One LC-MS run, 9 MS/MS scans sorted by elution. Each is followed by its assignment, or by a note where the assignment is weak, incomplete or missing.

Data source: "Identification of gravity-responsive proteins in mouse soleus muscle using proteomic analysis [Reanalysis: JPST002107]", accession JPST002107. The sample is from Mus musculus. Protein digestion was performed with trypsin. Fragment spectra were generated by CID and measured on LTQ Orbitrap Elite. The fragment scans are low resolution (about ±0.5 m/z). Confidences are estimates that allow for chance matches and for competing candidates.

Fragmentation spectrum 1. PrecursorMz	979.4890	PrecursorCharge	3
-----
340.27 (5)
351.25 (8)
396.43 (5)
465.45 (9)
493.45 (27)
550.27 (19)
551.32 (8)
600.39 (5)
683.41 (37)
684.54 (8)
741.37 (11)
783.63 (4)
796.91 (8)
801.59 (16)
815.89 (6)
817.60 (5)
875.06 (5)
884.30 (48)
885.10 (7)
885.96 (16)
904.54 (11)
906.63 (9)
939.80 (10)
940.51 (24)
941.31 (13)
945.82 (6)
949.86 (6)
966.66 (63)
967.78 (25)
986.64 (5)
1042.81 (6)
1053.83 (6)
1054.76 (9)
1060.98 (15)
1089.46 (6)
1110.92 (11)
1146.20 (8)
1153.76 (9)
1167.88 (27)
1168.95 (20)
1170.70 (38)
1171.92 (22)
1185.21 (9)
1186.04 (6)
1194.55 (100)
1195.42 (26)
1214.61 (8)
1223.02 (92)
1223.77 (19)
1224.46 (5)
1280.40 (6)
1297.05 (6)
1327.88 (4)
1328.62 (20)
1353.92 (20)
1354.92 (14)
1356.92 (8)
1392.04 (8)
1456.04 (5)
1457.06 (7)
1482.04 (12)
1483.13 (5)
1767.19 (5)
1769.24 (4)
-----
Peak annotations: none made
Assignment: unassigned
Neutral mass: 2935.445 Da

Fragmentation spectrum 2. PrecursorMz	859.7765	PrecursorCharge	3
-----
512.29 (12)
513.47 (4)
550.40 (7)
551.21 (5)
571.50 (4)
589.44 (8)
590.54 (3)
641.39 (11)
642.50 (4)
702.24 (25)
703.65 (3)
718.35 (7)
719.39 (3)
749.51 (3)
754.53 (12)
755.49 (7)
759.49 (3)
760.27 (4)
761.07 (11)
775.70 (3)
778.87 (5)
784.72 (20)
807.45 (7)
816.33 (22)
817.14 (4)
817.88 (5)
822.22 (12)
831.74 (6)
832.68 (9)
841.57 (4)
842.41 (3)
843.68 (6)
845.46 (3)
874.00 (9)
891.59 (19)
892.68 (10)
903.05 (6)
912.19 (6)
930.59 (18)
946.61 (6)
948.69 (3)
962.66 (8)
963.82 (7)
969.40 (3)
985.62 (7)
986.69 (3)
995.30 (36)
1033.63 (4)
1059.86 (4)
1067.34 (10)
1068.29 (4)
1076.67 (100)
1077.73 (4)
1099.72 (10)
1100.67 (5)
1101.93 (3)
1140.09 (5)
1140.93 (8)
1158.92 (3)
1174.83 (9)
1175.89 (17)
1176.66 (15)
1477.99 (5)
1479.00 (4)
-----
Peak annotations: none made
Assignment: no confident match
Neutral mass: 2576.308 Da

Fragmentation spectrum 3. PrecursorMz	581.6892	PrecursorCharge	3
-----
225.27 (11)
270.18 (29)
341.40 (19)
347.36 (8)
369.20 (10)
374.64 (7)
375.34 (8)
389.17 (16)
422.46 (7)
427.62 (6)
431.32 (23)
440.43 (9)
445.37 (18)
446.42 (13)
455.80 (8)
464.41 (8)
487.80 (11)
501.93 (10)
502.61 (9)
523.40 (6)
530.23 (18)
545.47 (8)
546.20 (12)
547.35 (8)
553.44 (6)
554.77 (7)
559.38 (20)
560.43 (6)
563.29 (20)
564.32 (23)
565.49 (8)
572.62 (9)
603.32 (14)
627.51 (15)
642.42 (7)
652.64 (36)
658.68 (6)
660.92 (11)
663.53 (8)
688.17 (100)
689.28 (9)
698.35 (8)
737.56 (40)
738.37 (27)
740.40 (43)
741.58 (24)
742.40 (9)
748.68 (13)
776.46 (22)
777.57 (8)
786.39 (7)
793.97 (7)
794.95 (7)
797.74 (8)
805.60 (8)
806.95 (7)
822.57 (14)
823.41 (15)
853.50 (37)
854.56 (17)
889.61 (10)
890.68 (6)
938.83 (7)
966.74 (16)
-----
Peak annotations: none made
Assignment: not identified
Neutral mass: 1742.046 Da

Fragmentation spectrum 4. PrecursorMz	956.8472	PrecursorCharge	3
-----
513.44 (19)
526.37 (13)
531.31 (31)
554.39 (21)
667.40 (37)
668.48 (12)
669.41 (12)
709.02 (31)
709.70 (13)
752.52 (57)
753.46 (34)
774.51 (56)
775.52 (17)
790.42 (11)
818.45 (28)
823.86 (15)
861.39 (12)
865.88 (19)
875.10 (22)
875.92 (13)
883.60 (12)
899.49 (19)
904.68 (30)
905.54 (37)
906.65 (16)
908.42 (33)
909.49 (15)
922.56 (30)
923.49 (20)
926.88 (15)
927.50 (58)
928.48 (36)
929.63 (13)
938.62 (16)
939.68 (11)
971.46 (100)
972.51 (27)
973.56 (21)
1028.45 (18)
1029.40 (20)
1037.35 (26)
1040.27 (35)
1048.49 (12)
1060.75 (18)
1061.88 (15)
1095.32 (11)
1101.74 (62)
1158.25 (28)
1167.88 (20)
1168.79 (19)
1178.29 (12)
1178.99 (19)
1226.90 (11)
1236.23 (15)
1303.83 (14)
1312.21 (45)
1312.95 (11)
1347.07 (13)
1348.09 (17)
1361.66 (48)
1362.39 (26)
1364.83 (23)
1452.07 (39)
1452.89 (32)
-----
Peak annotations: {"y5": 513.44, "y9": 1060.75, "y11 +KD": 1303.83, "y12++ +L": 709.02, "y18++": 1101.74, "y19++ +L": 1158.25, "y20++ +H": 1226.90, "y21+++ +E": 861.39, "b5": 554.39, "b6 +L": 667.40, "b19++": 1178.99, "b22++ +PGL": 1312.21, "b23++ +V": 1361.66, "b23+++": 908.42, "b13-H2O++": 774.51, "a5": 526.37, "b9++ or y9++": 531.31, "y8 or y15++": 904.68, "b6 isotope": 668.48}
Assignment: ASEEHLKQ(+0.98)HYIDLKDRPFFPGLVK - 0.25 or ASEEHLKQHYIDLKDR(+0.98)PFFPGLVK - 0.10
The site of the modification is ambiguous.
Neutral mass: 2867.520 Da

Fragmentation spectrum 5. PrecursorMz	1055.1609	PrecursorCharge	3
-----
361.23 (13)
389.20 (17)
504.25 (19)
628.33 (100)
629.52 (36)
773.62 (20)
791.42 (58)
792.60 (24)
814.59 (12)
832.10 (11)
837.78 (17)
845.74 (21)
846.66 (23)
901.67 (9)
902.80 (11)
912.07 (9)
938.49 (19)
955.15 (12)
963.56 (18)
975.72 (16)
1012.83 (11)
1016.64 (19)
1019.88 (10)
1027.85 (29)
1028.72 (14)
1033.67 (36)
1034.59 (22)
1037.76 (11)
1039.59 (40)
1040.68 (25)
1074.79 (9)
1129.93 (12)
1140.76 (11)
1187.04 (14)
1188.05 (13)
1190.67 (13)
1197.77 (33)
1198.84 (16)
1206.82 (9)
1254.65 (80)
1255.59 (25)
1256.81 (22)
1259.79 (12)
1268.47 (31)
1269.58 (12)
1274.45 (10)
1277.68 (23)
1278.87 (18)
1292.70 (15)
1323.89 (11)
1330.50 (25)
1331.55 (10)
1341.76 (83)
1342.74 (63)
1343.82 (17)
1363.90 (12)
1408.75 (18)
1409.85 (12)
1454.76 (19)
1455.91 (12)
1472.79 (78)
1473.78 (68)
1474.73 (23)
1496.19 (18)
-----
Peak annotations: {"y3 +ADR": 361.23, "y6 +PGI": 628.33, "y7 +Y": 791.42, "y8 +M(+15.99)": 938.49, "y9 +T": 1039.59, "y10 +T": 1140.76, "y11 +G": 1197.77, "y12 +G": 1254.65, "y13 +S": 1341.76, "y14 +M": 1472.79, "y20++": 1074.79, "y23++ +RKD": 1274.45, "b3 +C(+57.02)DI": 389.20, "b4 +D": 504.25, "b8": 1016.64, "b10 +LY": 1292.70, "b11 +A": 1363.90, "b14++ +N(+0.98)NV": 846.66, "b15++ +M": 912.07, "b18++ +SGG": 1012.83, "b22++": 1268.47, "b22-H2O++": 1259.79, "b6 or y7-H2O": 773.62, "b21++ or y22-H2O++": 1187.04, "y6 isotope": 629.52, "y7 isotope": 792.60, "y9 isotope": 1040.68, "y11 isotope": 1198.84, "y12 isotope": 1255.59, "y13 isotope": 1342.74, "y14 isotope": 1473.78}
Assignment: C(+57.02)DIDIRKDLYAN(+0.98)NVMSGGTTM(+15.99)YPGIADR - 0.35 or C(+57.02)DIDIR(+0.98)KDLYANNVMSGGTTM(+15.99)YPGIADR - 0.35 or C(+57.02)DIDIRKDLYANN(+0.98)VMSGGTTM(+15.99)YPGIADR - 0.15
The site of the modification is ambiguous.
Neutral mass: 3162.461 Da

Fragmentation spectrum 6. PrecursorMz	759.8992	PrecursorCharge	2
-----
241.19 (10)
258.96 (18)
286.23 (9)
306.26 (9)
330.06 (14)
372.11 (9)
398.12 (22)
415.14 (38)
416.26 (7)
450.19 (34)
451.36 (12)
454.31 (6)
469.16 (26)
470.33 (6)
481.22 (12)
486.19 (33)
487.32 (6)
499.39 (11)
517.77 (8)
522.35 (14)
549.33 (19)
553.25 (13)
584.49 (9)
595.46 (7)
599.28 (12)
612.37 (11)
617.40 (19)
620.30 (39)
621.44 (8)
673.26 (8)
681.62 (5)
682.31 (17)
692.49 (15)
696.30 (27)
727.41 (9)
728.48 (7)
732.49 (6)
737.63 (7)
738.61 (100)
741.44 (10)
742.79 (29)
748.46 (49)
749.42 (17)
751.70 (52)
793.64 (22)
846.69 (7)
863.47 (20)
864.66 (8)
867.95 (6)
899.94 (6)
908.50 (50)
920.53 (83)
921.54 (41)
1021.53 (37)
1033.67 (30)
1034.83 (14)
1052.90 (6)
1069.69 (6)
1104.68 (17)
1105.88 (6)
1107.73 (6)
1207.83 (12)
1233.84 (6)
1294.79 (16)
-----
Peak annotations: {"y4": 450.19, "y5 +V": 549.33, "y6 +A": 620.30, "y7 +K": 748.46, "y8 +D": 863.47, "y9 +G": 920.53, "y10 +L": 1033.67, "y10++": 517.77, "y11 +A": 1104.68, "y12 +E": 1233.84, "y12++": 617.40, "y13++ +E": 682.31, "b2 +(+43.01)-IE": 286.23, "b3 +E": 415.14, "b4 +A": 486.19, "b5 +L": 599.28, "b10": 1069.69, "b3-NH3": 398.12, "b4-NH3": 469.16, "prec-NH3++": 751.70, "b3 isotope": 416.26, "y4 isotope": 451.36, "b4-NH3 isotope": 470.33, "b4 isotope": 487.32, "y6 isotope": 621.44, "y7 isotope": 749.42, "y8 isotope": 864.66, "y9 isotope": 921.54, "y10 isotope": 1034.83}
Assignment: (+43.01)-IEEALGDKAVFAGR - 0.85
Modified residues: carbamylation on the N-terminus
Formula: C66H107N19O22
Bonds covered: 10 of 13
Neutral mass: 1517.784 Da

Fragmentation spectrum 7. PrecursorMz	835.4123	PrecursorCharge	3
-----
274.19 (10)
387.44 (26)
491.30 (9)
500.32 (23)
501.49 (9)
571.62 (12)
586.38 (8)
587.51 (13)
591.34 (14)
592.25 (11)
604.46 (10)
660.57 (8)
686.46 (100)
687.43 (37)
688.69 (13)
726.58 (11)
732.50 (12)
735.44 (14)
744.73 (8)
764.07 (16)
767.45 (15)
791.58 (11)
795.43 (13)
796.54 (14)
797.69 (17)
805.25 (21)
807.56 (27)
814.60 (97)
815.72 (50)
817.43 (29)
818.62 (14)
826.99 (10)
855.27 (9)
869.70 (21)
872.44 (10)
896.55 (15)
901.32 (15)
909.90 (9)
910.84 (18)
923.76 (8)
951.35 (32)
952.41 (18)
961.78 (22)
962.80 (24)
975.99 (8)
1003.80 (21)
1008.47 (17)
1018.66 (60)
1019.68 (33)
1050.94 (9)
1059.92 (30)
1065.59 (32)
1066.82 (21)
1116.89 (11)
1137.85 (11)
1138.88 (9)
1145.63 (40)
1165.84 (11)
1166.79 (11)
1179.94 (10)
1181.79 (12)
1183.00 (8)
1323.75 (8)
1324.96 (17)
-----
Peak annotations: {"y2 +VR": 274.19, "y3 +L": 387.44, "y4 +I": 500.32, "y5 +A": 571.62, "y6 +N(+0.98)": 686.46, "y7 +Q": 814.60, "y8 +F": 961.78, "y9 +G": 1018.66, "y10 +Y": 1181.79, "y10++": 591.34, "y14++": 805.25, "y15++ +E": 869.70, "y16++ +Y": 951.35, "b4": 491.30, "b5 +L": 604.46, "b6 +Y": 767.45, "b7 +E": 896.55, "b11": 1323.75, "b15++": 909.90, "b18++ +N(+0.98)AI": 1059.92, "b20++ +LV": 1165.84, "b5-H2O": 586.38, "y4 isotope": 501.49, "y6 isotope": 687.43, "y7 isotope": 815.72, "y9 isotope": 1019.68}
Assignment: TNC(+57.02)DLYEKLGEYGFQN(+0.98)AILVR - 0.98
Modified residues: carbamidomethylation on C3 and deamidation on N16
Formula: C111H170N28O36S
Bonds covered: 14 of 20
Neutral mass: 2503.215 Da

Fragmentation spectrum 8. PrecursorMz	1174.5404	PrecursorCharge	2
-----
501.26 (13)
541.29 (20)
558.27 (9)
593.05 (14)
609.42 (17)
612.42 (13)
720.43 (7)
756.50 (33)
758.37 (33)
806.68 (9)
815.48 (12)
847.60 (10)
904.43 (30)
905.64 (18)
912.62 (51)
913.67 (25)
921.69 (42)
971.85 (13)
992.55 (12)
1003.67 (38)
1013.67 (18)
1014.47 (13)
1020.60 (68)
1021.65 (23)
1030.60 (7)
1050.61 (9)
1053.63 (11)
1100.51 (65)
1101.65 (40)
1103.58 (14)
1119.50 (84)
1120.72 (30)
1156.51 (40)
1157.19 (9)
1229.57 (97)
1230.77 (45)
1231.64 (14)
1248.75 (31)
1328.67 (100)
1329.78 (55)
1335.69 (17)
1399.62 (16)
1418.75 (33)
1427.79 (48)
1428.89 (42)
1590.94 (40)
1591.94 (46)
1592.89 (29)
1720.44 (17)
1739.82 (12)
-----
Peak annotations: {"y5": 609.42, "y6 +F": 756.50, "y8 +GV": 912.62, "y9 +T": 1013.67, "y10 +S": 1100.51, "y11 +E": 1229.57, "y12 +V": 1328.67, "y13 +V": 1427.79, "y14 +Y": 1590.94, "b4": 501.26, "b5 +G": 558.27, "b7 +AE": 758.37, "b8 +Y": 921.69, "b9 +V": 1020.60, "b10 +V": 1119.50, "b11 +E": 1248.75, "b12 +S": 1335.69, "b16": 1739.82, "b6-NH3": 612.42, "b13-H2O": 1418.75, "a9": 992.55, "y8 isotope": 913.67, "y9 isotope": 1014.47, "b9 isotope": 1021.65, "y10 isotope": 1101.65, "y12 isotope": 1329.78, "y13 isotope": 1428.89, "y14 isotope": 1591.94}
Assignment: (+57.02)-WGEAGAEYVVESTGVFTTMEK - 0.40 or WGE(+57.02)AGAEYVVESTGVFTTMEK - 0.15
The site of the modification is ambiguous.
Neutral mass: 2347.066 Da

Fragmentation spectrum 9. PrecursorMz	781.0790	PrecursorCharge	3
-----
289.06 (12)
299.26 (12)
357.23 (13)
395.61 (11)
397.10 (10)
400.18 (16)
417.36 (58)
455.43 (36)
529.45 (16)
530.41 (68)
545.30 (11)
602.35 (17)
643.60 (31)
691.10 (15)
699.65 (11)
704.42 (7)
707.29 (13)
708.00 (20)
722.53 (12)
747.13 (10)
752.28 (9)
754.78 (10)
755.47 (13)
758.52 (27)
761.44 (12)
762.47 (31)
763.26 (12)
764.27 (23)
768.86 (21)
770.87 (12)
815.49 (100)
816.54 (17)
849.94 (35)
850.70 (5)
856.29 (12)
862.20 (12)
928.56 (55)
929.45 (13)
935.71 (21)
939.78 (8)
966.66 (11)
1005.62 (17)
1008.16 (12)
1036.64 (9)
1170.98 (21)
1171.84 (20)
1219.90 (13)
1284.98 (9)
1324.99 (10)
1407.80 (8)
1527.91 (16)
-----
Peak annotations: {"y2 +NR": 289.06, "y3 +Q": 417.36, "y4 +L": 530.41, "y5 +L": 643.60, "y6 +D": 758.52, "y7 +G": 815.49, "y8 +I": 928.56, "y18++": 1008.16, "b5": 455.43, "b6 +F": 602.35, "b7 +P": 699.65, "b14++": 764.27, "b16++ +GD": 849.94, "y13-H2O++": 762.47, "a3": 299.26, "b10++ or y9++": 529.45, "y12++ or b13++": 707.29, "y11 or b12": 1284.98, "y7 isotope": 816.54}
Assignment: (+57.02)-VGIGAFPTEQINEIGDLLQNR - 0.70
Neutral mass: 2340.215 Da